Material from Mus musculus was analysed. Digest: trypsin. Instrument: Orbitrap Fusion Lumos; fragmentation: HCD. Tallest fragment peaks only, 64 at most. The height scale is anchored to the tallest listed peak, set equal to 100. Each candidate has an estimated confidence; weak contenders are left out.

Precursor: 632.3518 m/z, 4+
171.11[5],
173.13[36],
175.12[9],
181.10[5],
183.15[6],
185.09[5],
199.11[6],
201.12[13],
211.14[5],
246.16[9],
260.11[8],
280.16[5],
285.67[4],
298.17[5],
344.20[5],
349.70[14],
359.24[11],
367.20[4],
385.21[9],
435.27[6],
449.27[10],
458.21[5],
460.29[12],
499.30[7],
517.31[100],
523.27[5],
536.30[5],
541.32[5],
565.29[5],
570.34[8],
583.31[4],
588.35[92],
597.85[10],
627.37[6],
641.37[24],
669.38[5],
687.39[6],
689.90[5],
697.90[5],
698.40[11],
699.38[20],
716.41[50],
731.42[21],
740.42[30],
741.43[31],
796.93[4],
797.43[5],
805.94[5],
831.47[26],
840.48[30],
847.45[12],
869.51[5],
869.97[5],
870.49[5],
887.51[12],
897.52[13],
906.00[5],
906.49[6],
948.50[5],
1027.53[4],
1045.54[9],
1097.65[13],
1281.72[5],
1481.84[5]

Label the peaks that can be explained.
171.11 is PT-28 internal, 173.13 is a2, 175.12 is y1, 181.10 is PT-18 internal, 183.15 is LP-28 internal, 185.09 is PS internal, 199.11 is PT internal, 201.12 is b2, 211.14 is LP internal, 246.16 is y2, 260.11 is MQ internal, 280.16 is b3-18, 285.67 is y6-18^2, 298.17 is b3, 349.70 is y7-18^2, 359.24 is y3, 385.21 is PSLS internal, 458.21 is PTMQ internal, 460.29 is y4, 499.30 is y5-18, 517.31 is y5, 523.27 is y10^2, 570.34 is y6-18, 583.31 is PSLSPT internal, 588.35 is y6, 597.85 is b11^2, 641.37 is b12^2, 687.39 is PPHQKV internal, 697.90 is b13^2, 698.40 is y7-18, 699.38 is y7-17, 716.41 is y7, 741.43 is b14^2, 831.47 is b16-18^2, 840.48 is b16^2, 847.45 is y8, 869.51 is b8-18, 870.49 is b8-17, 887.51 is b8, 906.00 is b17^2, 948.50 is y9, 1027.53 is y10-18, 1045.54 is y10, 1097.65 is b10, 1281.72 is b12, 1481.84 is b14

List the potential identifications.
* SLPPHQKVPLPSLSPTMQAGTIAR (secure)

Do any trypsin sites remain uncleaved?
After K7; 1 in total.

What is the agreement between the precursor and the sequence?
Theoretical m/z = 632.3520, thus error = -0.3 ppm.